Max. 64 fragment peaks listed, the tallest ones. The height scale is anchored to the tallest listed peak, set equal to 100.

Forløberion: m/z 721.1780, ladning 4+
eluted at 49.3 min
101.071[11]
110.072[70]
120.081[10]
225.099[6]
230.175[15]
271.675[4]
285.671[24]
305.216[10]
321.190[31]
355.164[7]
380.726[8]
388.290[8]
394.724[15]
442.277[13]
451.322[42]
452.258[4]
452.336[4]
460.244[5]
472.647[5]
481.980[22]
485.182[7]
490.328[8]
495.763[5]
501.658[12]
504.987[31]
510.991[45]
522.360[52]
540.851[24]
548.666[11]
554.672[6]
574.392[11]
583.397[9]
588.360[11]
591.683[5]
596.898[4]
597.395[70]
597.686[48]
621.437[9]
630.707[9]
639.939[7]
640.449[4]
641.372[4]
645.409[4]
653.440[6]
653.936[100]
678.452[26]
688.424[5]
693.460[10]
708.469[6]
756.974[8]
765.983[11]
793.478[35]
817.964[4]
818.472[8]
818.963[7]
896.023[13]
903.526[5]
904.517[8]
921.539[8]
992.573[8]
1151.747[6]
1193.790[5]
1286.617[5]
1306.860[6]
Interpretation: [TMTpro]-K[TMTpro]LETLLHSMEVAQNGVAK[TMTpro] as its M+1 isotope
Certainty: 90%
Mods: a TMTpro tag on the N-terminus, a TMTpro tag on K1 and a TMTpro tag on K18 | Monoisotopic mass: 2879.6724 Da | Measured neutral mass: 2880.683 Da (M+1 peak)
What each peak is:
101.071[11] (imm. Q)
110.072[70] (imm. H)
120.081[10] (?)
225.099[6] (int(HS))
230.175[15] (?)
271.675[4] (?)
285.671[24] (?)
305.216[10] (intact tag)
321.190[31] (?)
355.164[7] (?)
380.726[8] (?)
388.290[8] (?)
394.724[15] (?)
442.277[13] (?)
451.322[42] (y1)
452.258[4] (?)
452.336[4] (?)
460.244[5] (?)
472.647[5] (?)
481.980[22] (b7(3+))
485.182[7] (int(HSME))
490.328[8] (b3(2+))
495.763[5] (?)
501.658[12] (?)
504.987[31] (?)
510.991[45] (b8(3+))
522.360[52] (y2)
540.851[24] (b4(2+))
548.666[11] (?)
554.672[6] (b9(3+))
574.392[11] (?)
583.397[9] (?)
588.360[11] (?)
591.683[5] (?)
596.898[4] (?)
597.395[70] (b5(2+))
597.686[48] (b10(3+))
621.437[9] (?)
630.707[9] (b11(3+))
639.939[7] (?)
640.449[4] (?)
641.372[4] (?)
645.409[4] (?)
653.440[6] (?)
653.936[100] (b6(2+))
678.452[26] (y4)
688.424[5] (?)
693.460[10] (?)
708.469[6] (?)
756.974[8] (b8-H2O(2+))
765.983[11] (b8(2+))
793.478[35] (?)
817.964[4] (?)
818.472[8] (?)
818.963[7] (?)
896.023[13] (b10(2+))
903.526[5] (y6-NH3)
904.517[8] (?)
921.539[8] (?)
992.573[8] (?)
1151.747[6] (?)
1193.790[5] (b5)
1286.617[5] (?)
1306.860[6] (b6)

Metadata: Origin (species): Mus musculus. Sample details: material: medial prefrontal cortex. Digested with trypsin. Spectrometer: Orbitrap Fusion Lumos.